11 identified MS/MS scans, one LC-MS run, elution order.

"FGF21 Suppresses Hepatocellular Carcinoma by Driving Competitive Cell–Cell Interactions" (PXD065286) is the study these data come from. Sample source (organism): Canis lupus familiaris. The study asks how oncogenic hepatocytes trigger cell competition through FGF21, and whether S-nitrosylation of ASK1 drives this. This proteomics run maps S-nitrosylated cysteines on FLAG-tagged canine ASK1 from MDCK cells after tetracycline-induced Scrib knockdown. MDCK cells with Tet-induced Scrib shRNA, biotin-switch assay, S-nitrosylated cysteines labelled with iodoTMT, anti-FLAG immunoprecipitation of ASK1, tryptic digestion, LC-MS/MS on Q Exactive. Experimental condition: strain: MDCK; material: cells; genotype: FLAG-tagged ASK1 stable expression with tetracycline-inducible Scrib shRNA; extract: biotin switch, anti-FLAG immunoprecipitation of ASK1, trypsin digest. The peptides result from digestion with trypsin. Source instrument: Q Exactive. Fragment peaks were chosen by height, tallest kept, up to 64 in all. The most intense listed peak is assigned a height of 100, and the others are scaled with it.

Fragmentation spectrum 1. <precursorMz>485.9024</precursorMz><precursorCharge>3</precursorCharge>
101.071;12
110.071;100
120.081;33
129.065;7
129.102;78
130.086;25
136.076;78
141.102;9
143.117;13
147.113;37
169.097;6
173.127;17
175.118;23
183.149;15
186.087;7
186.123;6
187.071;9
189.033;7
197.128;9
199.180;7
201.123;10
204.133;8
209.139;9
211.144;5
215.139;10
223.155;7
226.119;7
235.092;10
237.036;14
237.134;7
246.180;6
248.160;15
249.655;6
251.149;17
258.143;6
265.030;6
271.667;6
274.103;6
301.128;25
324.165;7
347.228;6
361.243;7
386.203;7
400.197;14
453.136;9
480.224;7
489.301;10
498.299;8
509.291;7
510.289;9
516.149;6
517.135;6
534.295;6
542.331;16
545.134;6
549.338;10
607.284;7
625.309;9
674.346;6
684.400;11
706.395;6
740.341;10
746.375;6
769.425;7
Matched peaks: [(110.071, "Imm-H"), (129.102, "y1-H2O"), (147.113, "y1"), (130.086, "y1-NH3"), (248.160, "y2"), (101.071, "a1"), (684.400, "y6"), (498.299, "y4"), (480.224, "p-NH3^3"), (324.165, "int SVH"), (361.243, "y3"), (249.655, "y4^2"), (545.134, "b4-NH3")]
Matches:
#1 QC[+45.9877]M[+15.9949]HPLSVHLTK [0.90]

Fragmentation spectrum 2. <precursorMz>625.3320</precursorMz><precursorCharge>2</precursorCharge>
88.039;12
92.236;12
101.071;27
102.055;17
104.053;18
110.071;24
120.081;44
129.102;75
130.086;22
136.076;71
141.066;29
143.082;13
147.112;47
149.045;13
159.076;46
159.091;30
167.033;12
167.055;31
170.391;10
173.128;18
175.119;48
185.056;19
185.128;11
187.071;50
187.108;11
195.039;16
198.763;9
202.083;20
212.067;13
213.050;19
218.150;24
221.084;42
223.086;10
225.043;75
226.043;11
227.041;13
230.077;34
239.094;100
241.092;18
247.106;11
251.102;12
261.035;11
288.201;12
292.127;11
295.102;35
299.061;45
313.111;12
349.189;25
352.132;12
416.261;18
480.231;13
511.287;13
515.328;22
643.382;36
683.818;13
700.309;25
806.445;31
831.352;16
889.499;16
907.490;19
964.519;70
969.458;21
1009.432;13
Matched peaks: [(136.076, "Imm-Y"), (964.519, "y8"), (187.071, "b2"), (175.119, "y1"), (159.076, "a2"), (643.382, "y5"), (806.445, "y6"), (101.071, "Imm-Q"), (515.328, "y4"), (907.490, "y7"), (416.261, "y3"), (102.055, "Imm-E"), (889.499, "y7-H2O"), (288.201, "y2")]
Matches:
#1 GEVGTYQVQLR [0.99]
Likely interfering peptide: DNSTMGYMMAK (2+, m/z 624.76): y1 147.112, y2 218.150, b2 230.077, y3 349.189, y4 480.231, y6 700.309, y7 831.352

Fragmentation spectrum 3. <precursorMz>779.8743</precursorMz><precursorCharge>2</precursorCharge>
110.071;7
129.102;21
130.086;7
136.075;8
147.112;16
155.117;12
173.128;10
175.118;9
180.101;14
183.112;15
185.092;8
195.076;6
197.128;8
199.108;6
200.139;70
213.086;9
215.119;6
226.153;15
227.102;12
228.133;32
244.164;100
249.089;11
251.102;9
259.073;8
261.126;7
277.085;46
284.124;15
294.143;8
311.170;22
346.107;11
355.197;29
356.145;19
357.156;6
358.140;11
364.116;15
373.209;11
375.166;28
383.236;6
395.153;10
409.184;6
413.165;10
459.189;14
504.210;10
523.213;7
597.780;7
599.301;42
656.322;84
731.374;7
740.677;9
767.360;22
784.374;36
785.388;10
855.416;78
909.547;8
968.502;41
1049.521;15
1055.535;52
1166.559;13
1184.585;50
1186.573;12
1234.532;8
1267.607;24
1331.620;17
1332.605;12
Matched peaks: [(244.164, "y2"), (656.322, "y6"), (855.416, "y8"), (200.139, "a2"), (1055.535, "y10"), (1184.585, "y11"), (277.085, "int M(ox)E"), (599.301, "y5"), (968.502, "y9"), (784.374, "y7"), (228.133, "b2"), (355.197, "y3-H2O"), (375.166, "b3"), (1267.607, "y12-CH4SO"), (311.170, "b3-CH4SO"), (767.360, "y7-NH3"), (129.102, "y1-H2O"), (356.145, "int PEE"), (1331.620, "y12"), (147.112, "y1"), (226.153, "y2-H2O"), (364.116, "int M(ox)ES"), (284.124, "int GPE"), (1166.559, "y11-H2O"), (227.102, "int PE"), (358.140, "b3-NH3"), (346.107, "int M(ox)ES-H2O"), (249.089, "int M(ox)E-CO"), (373.209, "y3"), (413.165, "int GPEE"), (504.210, "b4"), (259.073, "int M(ox)E-H2O"), (261.126, "int LM(ox)"), (130.086, "y1-NH3"), (199.108, "int PE-CO"), (357.156, "b3-H2O")]
Matches:
#1 NLM(ox)ESLAQGPEEPK [0.99]

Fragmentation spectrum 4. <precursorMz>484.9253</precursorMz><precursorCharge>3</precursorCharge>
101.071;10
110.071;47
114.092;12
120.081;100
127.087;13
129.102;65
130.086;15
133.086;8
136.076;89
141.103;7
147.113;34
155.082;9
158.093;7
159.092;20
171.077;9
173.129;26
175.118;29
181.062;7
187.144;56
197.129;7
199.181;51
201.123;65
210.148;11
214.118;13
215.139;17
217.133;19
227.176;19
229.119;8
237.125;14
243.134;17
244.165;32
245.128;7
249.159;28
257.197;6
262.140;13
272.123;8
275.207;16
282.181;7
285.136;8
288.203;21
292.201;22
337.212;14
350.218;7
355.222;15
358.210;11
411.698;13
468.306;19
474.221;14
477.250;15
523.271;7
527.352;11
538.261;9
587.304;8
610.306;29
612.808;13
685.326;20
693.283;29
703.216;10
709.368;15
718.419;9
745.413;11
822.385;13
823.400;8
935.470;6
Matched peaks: [(120.081, "Imm-F"), (129.102, "y1-H2O"), (199.181, "a2"), (147.113, "y1"), (610.306, "y5"), (227.176, "b2"), (275.207, "y2"), (709.368, "y6"), (130.086, "y1-NH3"), (477.250, "y8^2"), (262.140, "y4^2"), (523.271, "y4"), (257.197, "y2-H2O")]
Matches:
#1 ILESGPFVSC[+45.9877]VKK [0.90]
Likely interfering peptide: DITSTIHFEAYR (3+, m/z 484.91): y1 175.118, b2 229.119, y4 538.261, y5 685.326, y6 822.385, y7 935.470

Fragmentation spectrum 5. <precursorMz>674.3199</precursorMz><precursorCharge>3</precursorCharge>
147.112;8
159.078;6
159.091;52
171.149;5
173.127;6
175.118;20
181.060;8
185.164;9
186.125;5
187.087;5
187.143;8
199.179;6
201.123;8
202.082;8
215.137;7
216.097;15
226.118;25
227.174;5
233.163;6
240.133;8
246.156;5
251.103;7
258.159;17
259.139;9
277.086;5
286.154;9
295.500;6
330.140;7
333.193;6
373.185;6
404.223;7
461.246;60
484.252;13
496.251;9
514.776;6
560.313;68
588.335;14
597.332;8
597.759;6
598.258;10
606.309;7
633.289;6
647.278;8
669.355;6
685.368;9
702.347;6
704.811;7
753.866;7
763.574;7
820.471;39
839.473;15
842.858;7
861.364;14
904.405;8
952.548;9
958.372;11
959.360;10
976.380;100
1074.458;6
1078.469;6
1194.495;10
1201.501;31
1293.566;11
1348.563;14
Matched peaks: [(976.380, "b8"), (560.313, "y6"), (461.246, "y5"), (820.471, "y8"), (1201.501, "b10"), (226.118, "int PQ"), (175.118, "y1"), (258.159, "y2-H2O"), (861.364, "b7"), (1348.563, "b11"), (484.252, "b4"), (958.372, "b8-H2O"), (959.360, "b8-NH3"), (259.139, "y2-NH3"), (597.332, "b5"), (404.223, "y4"), (373.185, "int PQF"), (514.776, "y10-NH3^2")]
Matches:
#1 RPTEIC[+45.9877]DDPQFIVGGATR [0.90]

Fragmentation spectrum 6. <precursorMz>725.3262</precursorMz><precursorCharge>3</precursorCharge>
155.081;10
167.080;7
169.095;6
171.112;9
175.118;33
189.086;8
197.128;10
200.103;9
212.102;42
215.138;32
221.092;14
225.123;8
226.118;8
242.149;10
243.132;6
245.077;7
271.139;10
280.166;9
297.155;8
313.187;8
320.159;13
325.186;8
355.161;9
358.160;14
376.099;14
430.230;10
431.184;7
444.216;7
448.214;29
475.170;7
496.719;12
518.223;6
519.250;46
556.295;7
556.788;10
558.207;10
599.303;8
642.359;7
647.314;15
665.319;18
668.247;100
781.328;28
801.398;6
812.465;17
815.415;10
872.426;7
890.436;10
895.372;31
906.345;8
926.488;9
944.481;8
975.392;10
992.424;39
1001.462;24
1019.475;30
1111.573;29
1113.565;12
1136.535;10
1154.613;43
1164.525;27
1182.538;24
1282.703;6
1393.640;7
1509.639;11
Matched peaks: [(668.247, "y6"), (519.250, "y5"), (212.102, "int PN"), (992.424, "y9"), (175.118, "y1"), (215.138, "a2"), (895.372, "y8"), (1019.475, "b10"), (448.214, "y4"), (781.328, "y7"), (1164.525, "b11-H2O"), (1001.462, "b10-H2O"), (1182.538, "b11"), (665.319, "b6"), (647.314, "b6-H2O"), (496.719, "y9^2"), (1509.639, "y14"), (155.081, "int PG"), (890.436, "b9"), (975.392, "y9-NH3"), (355.161, "int PGAE"), (171.112, "int LG"), (225.123, "b2-H2O"), (325.186, "int PNI"), (226.118, "int PGA"), (1393.640, "b13"), (872.426, "b9-H2O"), (431.184, "y4-NH3"), (518.223, "int PGAEY"), (243.132, "b2")]
Matches:
#1 ELGLDHPGAEYPNIC[+45.9877]AGTDR [0.90]

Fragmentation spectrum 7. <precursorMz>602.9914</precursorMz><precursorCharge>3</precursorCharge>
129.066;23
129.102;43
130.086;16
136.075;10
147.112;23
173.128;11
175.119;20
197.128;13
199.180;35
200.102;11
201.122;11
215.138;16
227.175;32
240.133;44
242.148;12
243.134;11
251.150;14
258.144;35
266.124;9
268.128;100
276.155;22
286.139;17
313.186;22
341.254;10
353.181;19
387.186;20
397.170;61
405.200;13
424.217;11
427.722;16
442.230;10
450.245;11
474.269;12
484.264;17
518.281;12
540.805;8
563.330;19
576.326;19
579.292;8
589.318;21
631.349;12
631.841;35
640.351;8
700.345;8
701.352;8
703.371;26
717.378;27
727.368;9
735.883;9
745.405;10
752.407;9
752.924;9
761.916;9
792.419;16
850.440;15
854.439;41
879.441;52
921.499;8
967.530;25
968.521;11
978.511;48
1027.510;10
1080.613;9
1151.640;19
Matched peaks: [(129.102, "y1-H2O"), (854.439, "y7"), (967.530, "y8"), (147.112, "y1"), (484.264, "y8^2"), (130.086, "y1-NH3"), (427.722, "y7^2"), (424.217, "y3"), (1080.613, "y9"), (727.368, "b7"), (540.805, "y9^2")]
Matches:
#1 VVVENGELIM[+15.9949]GILC[+45.9877]KK [0.90]

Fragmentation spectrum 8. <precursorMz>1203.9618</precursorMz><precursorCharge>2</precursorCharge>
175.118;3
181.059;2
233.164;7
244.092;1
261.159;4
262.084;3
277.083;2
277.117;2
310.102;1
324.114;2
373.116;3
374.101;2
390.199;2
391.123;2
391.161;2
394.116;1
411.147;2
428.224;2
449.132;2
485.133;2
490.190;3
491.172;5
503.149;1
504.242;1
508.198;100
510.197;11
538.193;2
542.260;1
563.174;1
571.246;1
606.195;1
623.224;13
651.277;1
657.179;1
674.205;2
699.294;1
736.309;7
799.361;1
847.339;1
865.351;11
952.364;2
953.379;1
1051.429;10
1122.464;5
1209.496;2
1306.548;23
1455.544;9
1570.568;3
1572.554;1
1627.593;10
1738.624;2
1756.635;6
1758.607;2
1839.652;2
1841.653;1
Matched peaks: [(508.198, "y4"), (1306.548, "y11"), (623.224, "y5"), (865.351, "y7"), (1051.429, "y8"), (1627.593, "y14"), (1455.544, "y12"), (736.309, "y6"), (233.164, "a2"), (1756.635, "y15"), (1122.464, "y9"), (491.172, "y4-NH3"), (261.159, "b2"), (175.118, "y1"), (373.116, "int ENM[+15.9949]-H2O"), (1570.568, "y13"), (262.084, "int NM[+15.9949]"), (490.190, "y4-H2O"), (411.147, "y3"), (1209.496, "y10"), (391.161, "int FEN"), (1738.624, "y15-H2O"), (277.117, "int FE"), (391.123, "int ENM[+15.9949]"), (277.083, "int M[+15.9949]E"), (538.193, "int FENM[+15.9949]"), (324.114, "y2"), (952.364, "b8"), (390.199, "b3"), (449.132, "int M[+15.9949]EGD"), (244.092, "int EN"), (571.246, "int PSAWE"), (651.277, "b5"), (394.116, "y3-NH3"), (606.195, "y5-NH3"), (847.339, "y7-H2O"), (504.242, "b4")]
Matches:
#1 LFENM[+15.9949]EGDC[+45.9877]PSAWEIDPSC[+45.9877]R [0.90]

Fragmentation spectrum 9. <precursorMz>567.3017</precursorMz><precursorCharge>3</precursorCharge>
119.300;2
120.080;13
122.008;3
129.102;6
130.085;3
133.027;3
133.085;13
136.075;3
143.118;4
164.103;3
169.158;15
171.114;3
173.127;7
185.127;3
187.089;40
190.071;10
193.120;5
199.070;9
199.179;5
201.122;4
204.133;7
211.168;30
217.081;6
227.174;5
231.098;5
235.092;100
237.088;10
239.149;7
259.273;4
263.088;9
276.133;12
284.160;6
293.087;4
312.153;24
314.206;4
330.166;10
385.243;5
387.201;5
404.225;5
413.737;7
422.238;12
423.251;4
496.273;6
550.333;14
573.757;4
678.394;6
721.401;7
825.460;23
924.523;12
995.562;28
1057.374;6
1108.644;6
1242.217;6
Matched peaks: [(235.092, "a2"), (995.562, "y9"), (312.153, "int IES-H2O"), (825.460, "y7"), (550.333, "y5"), (120.080, "Imm-F"), (276.133, "int FQ"), (422.238, "y4"), (924.523, "y8"), (330.166, "int IES"), (263.088, "b2"), (199.070, "int ES-H2O"), (173.127, "int SL-CO"), (204.133, "y2"), (678.394, "y6"), (1108.644, "y10"), (217.081, "int ES"), (129.102, "y1-H2O"), (385.243, "int SLIA"), (199.179, "int LI-CO"), (227.174, "int LI"), (404.225, "y4-H2O"), (143.118, "int AV-CO"), (201.122, "int SL"), (314.206, "int SLI"), (185.127, "int IA"), (171.114, "int AV"), (122.008, "a1"), (130.085, "y1-NH3")]
Matches:
#1 C[+45.9877]IESLIAVFQKFAGK [0.90]

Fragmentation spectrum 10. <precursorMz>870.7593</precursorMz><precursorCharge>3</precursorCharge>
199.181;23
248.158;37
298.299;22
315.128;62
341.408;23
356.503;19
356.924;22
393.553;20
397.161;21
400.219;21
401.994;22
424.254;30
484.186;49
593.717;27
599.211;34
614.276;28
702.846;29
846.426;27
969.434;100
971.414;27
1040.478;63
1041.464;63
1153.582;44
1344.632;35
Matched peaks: [(969.434, "y9"), (1041.464, "b11-H2O"), (1040.478, "y10"), (315.128, "b3"), (484.186, "y4"), (248.158, "y2"), (1344.632, "b14"), (599.211, "y5"), (397.161, "y3")]
Matches:
#1 AQDIEAGDGTTSVVIIAGSLLDSC[+45.9877]TK [0.90]

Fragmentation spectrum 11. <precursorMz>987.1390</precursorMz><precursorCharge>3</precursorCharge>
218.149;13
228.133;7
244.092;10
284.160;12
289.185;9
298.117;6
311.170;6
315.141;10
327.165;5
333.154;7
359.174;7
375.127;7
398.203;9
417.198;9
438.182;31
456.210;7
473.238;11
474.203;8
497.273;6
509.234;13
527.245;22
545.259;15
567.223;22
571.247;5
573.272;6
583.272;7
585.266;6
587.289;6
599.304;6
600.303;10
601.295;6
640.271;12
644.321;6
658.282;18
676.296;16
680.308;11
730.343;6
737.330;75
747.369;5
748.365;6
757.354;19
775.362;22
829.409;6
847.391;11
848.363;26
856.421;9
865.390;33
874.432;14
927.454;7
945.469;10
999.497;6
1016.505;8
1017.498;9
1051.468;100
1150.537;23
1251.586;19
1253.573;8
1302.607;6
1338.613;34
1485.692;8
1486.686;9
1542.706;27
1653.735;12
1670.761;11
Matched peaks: [(1051.468, "y9"), (737.330, "y7"), (1338.613, "y12"), (865.390, "y8"), (438.182, "y4"), (1542.706, "y14"), (848.363, "y8-NH3"), (1150.537, "y10"), (567.223, "y5"), (775.362, "b8"), (527.245, "b6-H2O"), (757.354, "b8-H2O"), (1251.586, "y11"), (658.282, "b7-H2O"), (676.296, "b7"), (545.259, "b6"), (874.432, "b9"), (218.149, "y2"), (284.160, "b3-H2O"), (1653.735, "y15-NH3"), (1670.761, "y15"), (680.308, "y6"), (945.469, "b10"), (244.092, "int DGA"), (417.198, "b4"), (856.421, "b9-H2O"), (1486.686, "y13 13C"), (289.185, "y3"), (1016.505, "b11"), (1485.692, "y13"), (359.174, "int GAMV"), (228.133, "int VQ"), (927.454, "b10-H2O"), (333.154, "int QGF"), (456.210, "b5-H2O"), (747.369, "a8")]
Matches:
#1 STLDGAMVVAASSVQGFSTVWQGLEC[+45.9877]AAK [0.90]